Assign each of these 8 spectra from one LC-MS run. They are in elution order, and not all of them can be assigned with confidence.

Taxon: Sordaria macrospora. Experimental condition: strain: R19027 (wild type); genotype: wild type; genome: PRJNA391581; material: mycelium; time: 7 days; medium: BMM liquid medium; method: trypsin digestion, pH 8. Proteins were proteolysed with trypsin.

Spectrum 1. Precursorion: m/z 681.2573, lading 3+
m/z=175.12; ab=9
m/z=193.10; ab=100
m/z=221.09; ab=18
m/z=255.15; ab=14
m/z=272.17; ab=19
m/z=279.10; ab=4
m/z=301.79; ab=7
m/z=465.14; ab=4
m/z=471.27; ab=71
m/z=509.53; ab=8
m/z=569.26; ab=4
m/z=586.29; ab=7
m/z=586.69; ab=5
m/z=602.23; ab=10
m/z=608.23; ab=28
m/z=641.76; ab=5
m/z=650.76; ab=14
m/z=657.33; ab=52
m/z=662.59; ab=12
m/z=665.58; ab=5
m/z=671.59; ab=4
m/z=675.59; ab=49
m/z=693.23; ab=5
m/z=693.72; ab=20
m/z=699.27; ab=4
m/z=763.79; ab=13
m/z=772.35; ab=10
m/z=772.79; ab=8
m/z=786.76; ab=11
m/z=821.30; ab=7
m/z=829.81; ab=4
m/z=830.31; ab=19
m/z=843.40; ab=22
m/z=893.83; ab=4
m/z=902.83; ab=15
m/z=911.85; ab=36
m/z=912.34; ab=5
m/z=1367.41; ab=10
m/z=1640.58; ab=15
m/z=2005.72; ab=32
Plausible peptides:
1. GYYDEDSHGHADADAQPR with a calcium ion in place of two protons (+37.947 Da) (unlocalised), 0.90
Peak assignments: 175.12: y_1, 193.10: a_2, 221.09: b_2, 255.15: y_2-NH3, 272.17: y_2, 471.27: y_4, 586.29: y_5, 657.33: y_6, 675.59: precursor-NH3³⁺, 693.23: b_12²⁺, 772.35: y_7, 821.30: y_15-NH3²⁺, 829.81: y_15²⁺, 843.40: y_8, 902.83: y_16-NH3²⁺, 1367.41: b_12-H2O

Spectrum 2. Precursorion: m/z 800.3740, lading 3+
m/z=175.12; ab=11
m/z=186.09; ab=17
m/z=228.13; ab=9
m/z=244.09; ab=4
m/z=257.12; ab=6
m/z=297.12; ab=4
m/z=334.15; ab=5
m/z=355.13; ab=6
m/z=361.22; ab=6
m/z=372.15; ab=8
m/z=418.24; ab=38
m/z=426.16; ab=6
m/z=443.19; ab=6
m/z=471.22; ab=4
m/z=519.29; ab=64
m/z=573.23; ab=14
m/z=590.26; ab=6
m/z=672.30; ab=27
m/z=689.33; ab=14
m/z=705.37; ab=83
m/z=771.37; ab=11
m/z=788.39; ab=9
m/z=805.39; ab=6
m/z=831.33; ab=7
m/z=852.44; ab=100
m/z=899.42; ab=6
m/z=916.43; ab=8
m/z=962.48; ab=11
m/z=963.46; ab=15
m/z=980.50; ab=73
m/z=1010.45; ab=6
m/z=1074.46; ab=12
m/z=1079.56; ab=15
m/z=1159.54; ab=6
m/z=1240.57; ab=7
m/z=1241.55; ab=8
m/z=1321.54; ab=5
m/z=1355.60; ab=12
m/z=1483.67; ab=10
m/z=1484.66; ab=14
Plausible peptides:
1. ANAGEFVVQ[Deamidated]GADC[Carbamidomethyl]VQFWTGSVR, 0.40
2. ANAGEFVVQGADC[Carbamidomethyl]VQFWTGSVR as its M+1 isotope, 0.10
Peak assignments, taking the likeliest candidate: 175.12: y_1, 186.09: b_2, 228.13: internal VQ, 244.09: internal GAD, 257.12: b_3, 297.12: b_4-NH3, 361.22: y_3, 372.15: internal NAGE, 418.24: y_4, 426.16: b_5-NH3, 443.19: b_5, 519.29: y_5, 573.23: b_6-NH3, 590.26: b_6, 672.30: b_7-NH3, 689.33: b_7, 705.37: y_6, 771.37: b_8-NH3, 788.39: b_8, 852.44: y_7, 899.42: b_9-H2O, 962.48: y_8-H2O, 963.46: y_8-NH3, 980.50: y_8, 1079.56: y_9

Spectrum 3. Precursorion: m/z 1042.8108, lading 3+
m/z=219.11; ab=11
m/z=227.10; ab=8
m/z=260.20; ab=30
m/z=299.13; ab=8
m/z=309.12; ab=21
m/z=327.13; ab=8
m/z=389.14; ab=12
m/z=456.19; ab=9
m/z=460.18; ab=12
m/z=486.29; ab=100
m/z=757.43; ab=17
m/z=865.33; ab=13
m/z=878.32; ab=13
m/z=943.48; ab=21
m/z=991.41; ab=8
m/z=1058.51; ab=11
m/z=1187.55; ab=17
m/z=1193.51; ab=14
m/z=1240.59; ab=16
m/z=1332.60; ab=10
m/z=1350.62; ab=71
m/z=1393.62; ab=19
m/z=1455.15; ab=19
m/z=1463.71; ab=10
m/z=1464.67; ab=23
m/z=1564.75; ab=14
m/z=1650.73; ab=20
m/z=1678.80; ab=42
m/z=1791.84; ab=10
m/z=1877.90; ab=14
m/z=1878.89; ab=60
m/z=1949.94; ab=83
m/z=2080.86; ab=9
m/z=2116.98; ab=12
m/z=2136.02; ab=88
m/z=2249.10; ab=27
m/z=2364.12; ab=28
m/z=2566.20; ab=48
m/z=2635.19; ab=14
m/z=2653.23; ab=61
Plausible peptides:
1. FAN[Ammonia-loss]GTSSDDLWASINTIYEDADRDPELK, 0.70
Peak assignments: 219.11: b_2, 227.10: internal PE, 260.20: y_2, 327.13: internal AN[Ammonia-loss]GT, 456.19: b_5-H2O, 486.29: y_4, 757.43: y_6, 878.32: b_9, 943.48: y_8, 991.41: b_10, 1058.51: y_9, 1187.55: y_10, 1332.60: y_11-H2O, 1350.62: y_11, 1463.71: y_12, 1564.75: y_13, 1678.80: y_14, 1949.94: y_17, 2136.02: y_18, 2249.10: y_19, 2364.12: y_20, 2566.20: y_22, 2635.19: y_23-H2O, 2653.23: y_23

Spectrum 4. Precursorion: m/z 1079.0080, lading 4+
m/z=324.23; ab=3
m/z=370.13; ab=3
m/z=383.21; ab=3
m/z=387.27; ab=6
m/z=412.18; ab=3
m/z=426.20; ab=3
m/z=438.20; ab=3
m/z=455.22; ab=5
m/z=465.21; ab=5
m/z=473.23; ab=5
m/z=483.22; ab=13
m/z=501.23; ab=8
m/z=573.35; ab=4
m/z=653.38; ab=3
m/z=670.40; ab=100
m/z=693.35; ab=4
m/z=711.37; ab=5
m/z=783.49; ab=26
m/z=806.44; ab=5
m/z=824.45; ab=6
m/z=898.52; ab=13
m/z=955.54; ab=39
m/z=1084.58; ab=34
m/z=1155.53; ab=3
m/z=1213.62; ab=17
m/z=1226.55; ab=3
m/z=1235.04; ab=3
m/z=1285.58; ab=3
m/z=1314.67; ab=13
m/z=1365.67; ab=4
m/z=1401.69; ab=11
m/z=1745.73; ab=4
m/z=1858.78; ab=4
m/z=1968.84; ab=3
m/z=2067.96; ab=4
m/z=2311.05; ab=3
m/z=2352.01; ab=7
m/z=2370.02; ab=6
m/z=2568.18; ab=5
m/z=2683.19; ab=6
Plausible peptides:
1. AN[Deamidated]GGSLPLITDDEESTADAHSWTVVDQTSTEEGDIPWVIR, 0.85
Peak assignments: 324.23: internal LPL, 370.13: b_5-H2O, 383.21: internal PWV, 387.27: y_3, 473.23: a_6, 483.22: b_6-H2O, 501.23: b_6, 573.35: y_4, 653.38: y_5-NH3, 670.40: y_5, 693.35: b_8-H2O, 711.37: b_8, 783.49: y_6, 806.44: b_9-H2O, 824.45: b_9, 898.52: y_7, 955.54: y_8, 1084.58: y_9, 1213.62: y_10, 1226.55: b_24-NH3²⁺, 1235.04: b_24²⁺, 1314.67: y_11, 1401.69: y_12, 2352.01: b_23-H2O, 2370.02: b_23, 2568.18: b_25, 2683.19: b_26

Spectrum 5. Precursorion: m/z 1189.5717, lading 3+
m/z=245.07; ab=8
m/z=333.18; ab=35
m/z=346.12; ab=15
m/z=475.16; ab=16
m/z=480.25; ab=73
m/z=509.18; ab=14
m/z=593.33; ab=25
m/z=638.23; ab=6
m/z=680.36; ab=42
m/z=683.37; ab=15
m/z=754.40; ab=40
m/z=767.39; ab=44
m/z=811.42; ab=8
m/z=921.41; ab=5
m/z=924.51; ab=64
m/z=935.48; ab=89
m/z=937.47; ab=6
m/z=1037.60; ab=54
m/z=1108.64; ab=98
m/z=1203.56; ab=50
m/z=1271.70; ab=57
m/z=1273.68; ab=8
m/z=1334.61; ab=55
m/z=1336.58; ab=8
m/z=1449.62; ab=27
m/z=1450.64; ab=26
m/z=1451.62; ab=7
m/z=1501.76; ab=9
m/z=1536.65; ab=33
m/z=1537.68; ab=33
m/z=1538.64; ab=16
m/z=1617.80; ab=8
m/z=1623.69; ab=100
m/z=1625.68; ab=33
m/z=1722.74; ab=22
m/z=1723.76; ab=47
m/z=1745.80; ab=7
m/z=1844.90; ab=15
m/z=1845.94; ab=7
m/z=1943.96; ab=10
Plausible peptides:
1. KASEGPLAGILAYTEDEVVSSDMN[Ammonia-loss]GNPASSIFDAK, 0.35
2. KASEGPLAGILAYTEDEVVSSDMNGN[Ammonia-loss]PASSIFDAK, 0.35
Too few site-determining ions to place the modification firmly.
Peak assignments, taking the likeliest candidate: 333.18: y_3, 346.12: internal TED, 475.16: internal TEDE, 480.25: y_4, 509.18: internal YTED, 593.33: y_5, 680.36: y_6, 683.37: b_7, 754.40: b_8, 767.39: y_7, 811.42: b_9, 924.51: b_10, 935.48: y_9, 1037.60: b_11, 1108.64: b_12, 1203.56: y_12, 1271.70: b_13, 1334.61: y_13, 1449.62: y_14, 1501.76: b_15, 1536.65: y_15, 1623.69: y_16, 1722.74: y_17, 1844.90: b_18, 1943.96: b_19

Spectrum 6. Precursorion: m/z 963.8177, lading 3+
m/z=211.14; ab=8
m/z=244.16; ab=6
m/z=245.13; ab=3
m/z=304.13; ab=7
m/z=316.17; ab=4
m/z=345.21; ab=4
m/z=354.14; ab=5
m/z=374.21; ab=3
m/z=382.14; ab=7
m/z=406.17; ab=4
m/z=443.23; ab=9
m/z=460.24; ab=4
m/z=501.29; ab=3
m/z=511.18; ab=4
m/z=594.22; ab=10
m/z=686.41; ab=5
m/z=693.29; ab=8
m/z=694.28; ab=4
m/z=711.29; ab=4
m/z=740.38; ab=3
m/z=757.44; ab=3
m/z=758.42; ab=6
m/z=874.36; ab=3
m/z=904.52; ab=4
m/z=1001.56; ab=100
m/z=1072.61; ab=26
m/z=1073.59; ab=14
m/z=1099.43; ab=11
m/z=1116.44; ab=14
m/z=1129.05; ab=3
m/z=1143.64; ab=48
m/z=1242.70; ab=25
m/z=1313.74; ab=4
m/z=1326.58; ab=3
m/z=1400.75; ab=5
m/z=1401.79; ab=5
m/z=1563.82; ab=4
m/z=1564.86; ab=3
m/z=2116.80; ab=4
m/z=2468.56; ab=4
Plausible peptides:
1. W[Dioxidation]YETVYNQPIYSAVAAPFALLDTPK, 0.90
Peak assignments: 244.16: y_2, 245.13: internal PF, 316.17: internal APF, 345.21: y_3, 354.14: a_2, 374.21: internal PIY, 382.14: b_2, 406.17: internal YNQ, 460.24: y_4, 501.29: y_9²⁺, 511.18: b_3, 594.22: b_4-H2O, 686.41: y_6, 693.29: b_5-H2O, 711.29: b_5, 757.44: y_7, 874.36: b_6, 904.52: y_8, 1001.56: y_9, 1072.61: y_10, 1099.43: b_8-NH3, 1116.44: b_8, 1143.64: y_11, 1242.70: y_12, 1313.74: y_13, 1326.58: b_10, 1400.75: y_14, 1563.82: y_15

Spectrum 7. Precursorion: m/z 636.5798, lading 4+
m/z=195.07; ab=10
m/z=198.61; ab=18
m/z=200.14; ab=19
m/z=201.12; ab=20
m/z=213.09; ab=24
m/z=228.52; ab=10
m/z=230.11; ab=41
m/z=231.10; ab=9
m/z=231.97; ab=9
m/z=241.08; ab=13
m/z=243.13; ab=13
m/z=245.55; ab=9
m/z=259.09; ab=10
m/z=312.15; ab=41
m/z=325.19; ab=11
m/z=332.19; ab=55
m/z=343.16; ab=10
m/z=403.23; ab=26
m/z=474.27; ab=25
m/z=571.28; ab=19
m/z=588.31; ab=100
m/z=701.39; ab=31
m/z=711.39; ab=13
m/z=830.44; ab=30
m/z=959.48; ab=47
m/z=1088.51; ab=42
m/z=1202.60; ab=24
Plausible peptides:
1. ETVLSGPTDVITQLEEELNAAGQK as its M+1 isotope, 0.90
Peak assignments: 201.12: internal TV, 213.09: b_2-H2O, 230.11: internal TQ, 231.10: b_2, 241.08: internal EE-H2O, 243.13: internal LE, 259.09: internal EE, 312.15: b_3-H2O, 332.19: y_3, 403.23: y_4, 474.27: y_5, 571.28: y_6-NH3, 588.31: y_6, 701.39: y_7, 830.44: y_8, 959.48: y_9, 1088.51: y_10

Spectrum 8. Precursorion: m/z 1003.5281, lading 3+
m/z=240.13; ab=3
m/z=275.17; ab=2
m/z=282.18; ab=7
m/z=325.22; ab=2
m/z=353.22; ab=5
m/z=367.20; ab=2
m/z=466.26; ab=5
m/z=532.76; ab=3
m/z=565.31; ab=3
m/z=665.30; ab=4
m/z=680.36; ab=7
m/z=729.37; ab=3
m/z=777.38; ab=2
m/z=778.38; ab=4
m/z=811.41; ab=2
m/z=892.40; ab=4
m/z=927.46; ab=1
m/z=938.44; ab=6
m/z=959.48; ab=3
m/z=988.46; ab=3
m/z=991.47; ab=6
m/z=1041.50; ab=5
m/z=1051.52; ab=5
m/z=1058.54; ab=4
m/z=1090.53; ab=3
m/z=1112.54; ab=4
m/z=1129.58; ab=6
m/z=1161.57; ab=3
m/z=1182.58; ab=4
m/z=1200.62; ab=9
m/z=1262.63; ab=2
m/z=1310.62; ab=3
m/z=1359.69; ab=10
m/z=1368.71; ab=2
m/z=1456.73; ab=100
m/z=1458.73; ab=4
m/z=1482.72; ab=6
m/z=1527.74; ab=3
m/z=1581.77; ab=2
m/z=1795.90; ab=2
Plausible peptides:
1. LVGN[Deamidated]NALEFVAAPALAPPTAVVDEELMQK, 0.45
2. LVGNN[Deamidated]ALEFVAAPALAPPTAVVDEELMQK, 0.45
Too few site-determining ions to place the modification firmly.
Peak assignments, taking the likeliest candidate: 240.13: internal AAP, 275.17: y_2, 282.18: internal PAL, 353.22: internal APAL, 367.20: b_4-H2O, 466.26: internal PPTAV, 777.38: y_6, 892.40: y_7, 959.48: b_9, 991.47: y_8, 1041.50: b_10-NH3, 1058.54: b_10, 1090.53: y_9, 1112.54: b_11-NH3, 1129.58: b_11, 1161.57: y_10, 1200.62: b_12, 1262.63: y_11, 1359.69: y_12, 1368.71: b_14, 1456.73: y_13, 1527.74: y_14